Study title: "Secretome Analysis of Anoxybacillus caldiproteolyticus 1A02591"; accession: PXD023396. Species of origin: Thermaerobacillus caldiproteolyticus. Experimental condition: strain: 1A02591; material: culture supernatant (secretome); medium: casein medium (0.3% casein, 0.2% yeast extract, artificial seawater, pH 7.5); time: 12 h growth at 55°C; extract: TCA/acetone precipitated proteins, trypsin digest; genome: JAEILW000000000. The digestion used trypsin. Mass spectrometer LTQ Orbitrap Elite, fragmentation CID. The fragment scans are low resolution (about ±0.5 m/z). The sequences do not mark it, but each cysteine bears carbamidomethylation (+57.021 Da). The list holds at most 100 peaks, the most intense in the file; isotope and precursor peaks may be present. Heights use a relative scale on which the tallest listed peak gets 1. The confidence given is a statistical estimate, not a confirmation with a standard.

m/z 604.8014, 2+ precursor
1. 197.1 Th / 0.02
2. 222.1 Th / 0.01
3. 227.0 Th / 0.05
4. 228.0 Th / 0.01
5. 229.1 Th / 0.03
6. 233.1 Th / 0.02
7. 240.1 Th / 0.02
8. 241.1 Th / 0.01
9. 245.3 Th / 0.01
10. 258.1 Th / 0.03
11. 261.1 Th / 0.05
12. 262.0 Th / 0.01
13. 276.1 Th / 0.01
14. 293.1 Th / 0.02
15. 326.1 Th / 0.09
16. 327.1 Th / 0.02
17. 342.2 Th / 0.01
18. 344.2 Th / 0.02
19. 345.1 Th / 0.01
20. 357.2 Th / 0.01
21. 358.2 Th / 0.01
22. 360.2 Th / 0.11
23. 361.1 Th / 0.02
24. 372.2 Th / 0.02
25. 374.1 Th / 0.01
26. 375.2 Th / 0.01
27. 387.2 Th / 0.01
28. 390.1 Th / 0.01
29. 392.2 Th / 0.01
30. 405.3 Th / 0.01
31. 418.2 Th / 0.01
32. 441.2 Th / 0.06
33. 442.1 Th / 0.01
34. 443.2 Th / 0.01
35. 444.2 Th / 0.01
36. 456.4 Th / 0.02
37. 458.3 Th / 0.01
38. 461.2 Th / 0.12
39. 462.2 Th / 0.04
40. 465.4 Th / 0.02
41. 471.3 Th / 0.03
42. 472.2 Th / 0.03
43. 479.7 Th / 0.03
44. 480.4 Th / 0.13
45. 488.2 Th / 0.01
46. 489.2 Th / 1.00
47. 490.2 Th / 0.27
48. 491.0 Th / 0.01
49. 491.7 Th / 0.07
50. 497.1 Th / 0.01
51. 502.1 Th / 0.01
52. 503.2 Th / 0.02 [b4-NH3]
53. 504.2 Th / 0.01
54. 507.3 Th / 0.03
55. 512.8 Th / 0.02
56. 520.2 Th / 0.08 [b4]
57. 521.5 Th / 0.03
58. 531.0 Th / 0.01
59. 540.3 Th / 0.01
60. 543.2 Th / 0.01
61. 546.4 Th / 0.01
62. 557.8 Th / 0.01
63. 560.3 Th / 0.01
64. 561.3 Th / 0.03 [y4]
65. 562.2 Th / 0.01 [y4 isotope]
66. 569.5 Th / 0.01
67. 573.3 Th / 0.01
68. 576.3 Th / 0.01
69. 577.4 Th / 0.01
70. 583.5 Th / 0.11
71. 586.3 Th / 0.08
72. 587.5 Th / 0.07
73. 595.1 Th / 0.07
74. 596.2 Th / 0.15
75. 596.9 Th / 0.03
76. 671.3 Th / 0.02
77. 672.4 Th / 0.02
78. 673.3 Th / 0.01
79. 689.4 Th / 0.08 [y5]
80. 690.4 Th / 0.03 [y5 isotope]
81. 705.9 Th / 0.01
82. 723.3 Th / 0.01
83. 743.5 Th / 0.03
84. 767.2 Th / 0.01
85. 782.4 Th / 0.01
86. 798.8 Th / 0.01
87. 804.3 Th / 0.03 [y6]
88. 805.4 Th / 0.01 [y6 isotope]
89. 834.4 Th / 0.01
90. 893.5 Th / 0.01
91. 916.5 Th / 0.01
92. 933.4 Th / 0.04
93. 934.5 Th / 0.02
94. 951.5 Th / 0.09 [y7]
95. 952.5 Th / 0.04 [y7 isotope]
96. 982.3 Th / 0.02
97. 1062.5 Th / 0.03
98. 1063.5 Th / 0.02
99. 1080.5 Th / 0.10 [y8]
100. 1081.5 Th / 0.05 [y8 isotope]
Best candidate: KEFDQWVEK (almost certain, 99%)
Calculated mass: 1207.5873 Da; Mass error: +0.8 ppm; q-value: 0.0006; From protein: Cytochrome c oxidase subunit 2 (HNR31_000893, A0A7V9Z538); Precursor neutral mass: 1207.588 Da; Order taken from the database: W6-K9